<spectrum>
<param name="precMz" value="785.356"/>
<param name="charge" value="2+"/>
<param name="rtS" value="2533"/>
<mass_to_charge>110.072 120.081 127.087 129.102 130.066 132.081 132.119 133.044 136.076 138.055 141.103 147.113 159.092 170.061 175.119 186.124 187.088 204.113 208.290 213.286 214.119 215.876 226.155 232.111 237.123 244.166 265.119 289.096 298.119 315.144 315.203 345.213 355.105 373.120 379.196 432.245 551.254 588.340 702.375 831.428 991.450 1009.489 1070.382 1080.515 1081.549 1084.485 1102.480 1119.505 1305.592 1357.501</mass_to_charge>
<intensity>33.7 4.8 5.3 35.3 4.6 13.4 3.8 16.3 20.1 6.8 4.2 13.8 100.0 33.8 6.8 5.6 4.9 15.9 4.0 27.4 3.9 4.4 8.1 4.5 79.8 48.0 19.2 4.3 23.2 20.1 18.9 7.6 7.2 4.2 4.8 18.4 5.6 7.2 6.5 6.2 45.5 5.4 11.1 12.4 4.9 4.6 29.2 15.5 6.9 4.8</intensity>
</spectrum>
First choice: TYWQC[+57.0215]ENGVSTPK - near certain
Chemical formula: C68H100N18O23S
Calculated monoisotopic mass: 1568.6929 Da
Matched intensity: 64%
Bonds covered: 10 of 12
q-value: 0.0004
Protein match: Chitin-binding type-2 domain-containing protein (DPMN_064731, A0A9D4CE42)
Position in protein: 1351-1363
Taxon: Dreissena polymorpha
Measured neutral mass: 1568.697 Da
Peak annotations: Imm-W (159.092), a2 (237.123), y2 (244.166), y9 (991.450), y1-18 (129.102), y10-17 (1102.480), internal-WQ (315.144), Imm-Y (136.076), b2 (265.119), y4 (432.245), Imm-C(cam) (133.044), y10 (1119.505), y1 (147.113), y2-18 (226.155), y3 (345.213), y6 (588.340), y11 (1305.592), y7 (702.375), y8 (831.428), y10-18^2 (551.254), internal-QC[+57.0215] (289.096)

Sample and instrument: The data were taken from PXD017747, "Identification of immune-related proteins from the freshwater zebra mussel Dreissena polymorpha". Source organism: Dreissena polymorpha. Proteins were subjected to digestion with trypsin. Instrument = Q Exactive HF.